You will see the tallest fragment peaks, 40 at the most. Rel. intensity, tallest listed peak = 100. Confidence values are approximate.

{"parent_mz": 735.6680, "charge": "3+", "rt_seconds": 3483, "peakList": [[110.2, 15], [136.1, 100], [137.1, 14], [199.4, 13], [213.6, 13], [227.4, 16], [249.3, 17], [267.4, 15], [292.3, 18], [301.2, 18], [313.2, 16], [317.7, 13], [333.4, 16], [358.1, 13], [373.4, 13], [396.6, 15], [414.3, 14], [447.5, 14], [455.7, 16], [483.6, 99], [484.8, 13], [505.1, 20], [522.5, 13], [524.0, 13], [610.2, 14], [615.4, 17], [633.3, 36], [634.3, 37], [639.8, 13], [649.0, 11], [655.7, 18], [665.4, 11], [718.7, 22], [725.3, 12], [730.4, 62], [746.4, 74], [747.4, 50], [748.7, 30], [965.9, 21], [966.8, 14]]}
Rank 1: HYGFQLYQSDPSGNYGGWK as its M+1 isotope (prob. 55%) or HYGFQLYQSDPSGN[+0.9840]YGGWK (prob. 30%) or another sequence or form (prob. 15%)
Either deamidation, or the instrument picked a heavier isotope.
Protein's organism: Mus musculus
Measured neutral mass: 2203.982 Da (M+1 peak)
Peak identities (first sequence): 110.2 (imm H); 136.1 (imm Y); 301.2 (b2); 333.4 (y2); 358.1 (b3); 447.5 (y4); 483.6 (y9^2); 505.1 (b4); 610.2 (y5); 615.4 (b5-H2O); 633.3 (b5); 746.4 (b6)

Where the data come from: The sample is from Mus musculus. The study profiles the retinal proteome of three inherited retinal degeneration mouse models (rd10, RhoP23H/WT and Rpe65 knockout) against age- and sex-matched wild-type mice to find shared disease pathways and drug targets in retinitis pigmentosa. Cohorts were raised at two institutions and measured in three facilities with data-dependent or data-independent acquisition. The runs here are P23H heterozygous retinas from one data-dependent acquisition cohort. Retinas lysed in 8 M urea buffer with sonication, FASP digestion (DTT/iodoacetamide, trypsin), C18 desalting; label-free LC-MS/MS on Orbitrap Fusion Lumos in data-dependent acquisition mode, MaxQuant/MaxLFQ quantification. Sample details: material: retina; genotype: RhoP23H/WT heterozygous; health: retinitis pigmentosa model (autosomal dominant). The enzyme used for digestion was trypsin. The spectra come from Orbitrap Fusion Lumos, and fragmentation was by HCD. Fragment masses are of low resolution, good to about 0.5 m/z.